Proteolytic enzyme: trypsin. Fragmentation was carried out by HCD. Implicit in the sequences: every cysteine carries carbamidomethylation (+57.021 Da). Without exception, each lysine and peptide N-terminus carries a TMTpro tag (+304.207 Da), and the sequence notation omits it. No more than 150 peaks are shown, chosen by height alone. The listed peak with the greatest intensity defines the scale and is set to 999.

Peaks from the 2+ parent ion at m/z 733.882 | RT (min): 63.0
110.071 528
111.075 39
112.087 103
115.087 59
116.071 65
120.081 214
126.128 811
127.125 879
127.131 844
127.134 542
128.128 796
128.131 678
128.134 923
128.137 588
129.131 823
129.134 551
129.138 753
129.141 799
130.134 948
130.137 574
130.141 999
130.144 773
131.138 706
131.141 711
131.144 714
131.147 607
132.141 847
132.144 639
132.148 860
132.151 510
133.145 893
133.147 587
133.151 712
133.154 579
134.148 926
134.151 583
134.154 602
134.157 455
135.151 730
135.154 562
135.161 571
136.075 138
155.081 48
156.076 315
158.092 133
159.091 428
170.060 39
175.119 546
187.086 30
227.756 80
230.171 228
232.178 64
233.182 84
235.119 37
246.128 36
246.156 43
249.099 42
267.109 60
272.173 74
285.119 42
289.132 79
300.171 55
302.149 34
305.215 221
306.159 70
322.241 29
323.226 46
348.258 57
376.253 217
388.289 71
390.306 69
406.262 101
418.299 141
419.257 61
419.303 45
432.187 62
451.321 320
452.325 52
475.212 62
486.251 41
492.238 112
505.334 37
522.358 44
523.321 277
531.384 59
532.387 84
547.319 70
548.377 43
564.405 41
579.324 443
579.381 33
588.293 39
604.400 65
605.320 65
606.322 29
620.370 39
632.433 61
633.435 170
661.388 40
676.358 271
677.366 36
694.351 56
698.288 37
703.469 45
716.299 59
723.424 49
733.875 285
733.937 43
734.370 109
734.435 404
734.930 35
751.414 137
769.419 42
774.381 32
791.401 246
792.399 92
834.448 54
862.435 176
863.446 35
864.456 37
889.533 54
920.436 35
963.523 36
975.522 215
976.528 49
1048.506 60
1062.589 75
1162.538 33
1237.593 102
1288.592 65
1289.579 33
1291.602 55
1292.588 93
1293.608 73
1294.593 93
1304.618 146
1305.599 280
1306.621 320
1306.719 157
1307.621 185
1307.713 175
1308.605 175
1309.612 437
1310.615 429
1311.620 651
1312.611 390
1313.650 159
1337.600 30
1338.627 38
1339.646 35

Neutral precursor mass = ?
1465.749 Da, where the mass equals 2 times (m/z − 1.00728).

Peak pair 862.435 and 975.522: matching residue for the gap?
Peak-to-peak difference 113.087; matches leucine or isoleucine (L/I), residue mass 113.084.

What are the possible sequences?
  NQEWLWMR (99%)

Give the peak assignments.
175.119 y1 +R; 306.159 y2 +M; 492.238 y3 +W; 605.320 y4 +L; 791.401 y5 +W; 920.436 y6 +E; 1048.506 y7 +Q; 419.257 b1 +N; 547.319 b2 +Q; 676.358 b3 +E; 862.435 b4 +W; 975.522 b5 +L; 158.092 y1-NH3; 289.132 y2-NH3; 475.212 y3-NH3; 588.293 y4-NH3; 774.381 y5-NH3; 834.448 a4; 733.875 precursor++; 486.251 int WLW; 112.087 R-NH3 immonium; 159.091 W immonium; 305.215 intact tag; 126.128 reporter; 127.125 reporter; 127.131 reporter; 127.134 reporter; 128.128 reporter; 128.131 reporter; 128.134 reporter; 128.137 reporter; 129.131 reporter; 129.134 reporter; 129.138 reporter; 129.141 reporter; 130.134 reporter; 130.137 reporter; 130.141 reporter; 130.144 reporter; 131.138 reporter; 131.141 reporter; 131.144 reporter; 131.147 reporter; 132.141 reporter; 132.144 reporter; 132.148 reporter; 132.151 reporter; 133.145 reporter; 133.147 reporter; 133.151 reporter; 133.154 reporter; 134.148 reporter; 134.151 reporter; 134.154 reporter; 134.157 reporter; 135.151 reporter; 135.154 reporter; 135.161 reporter; 606.322 y4 isotope; 677.366 b3 isotope; 734.370 precursor++ isotope; 792.399 y5 isotope; 976.528 b5 isotope

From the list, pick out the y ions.
y1, y2, y3, y4, y5, y6 and y7.

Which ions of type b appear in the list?
b1, b2, b3, b4 and b5.

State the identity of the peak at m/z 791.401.
m/z 791.401 is identified as y5, representing the last 5 residues (WLWMR), charge 1+.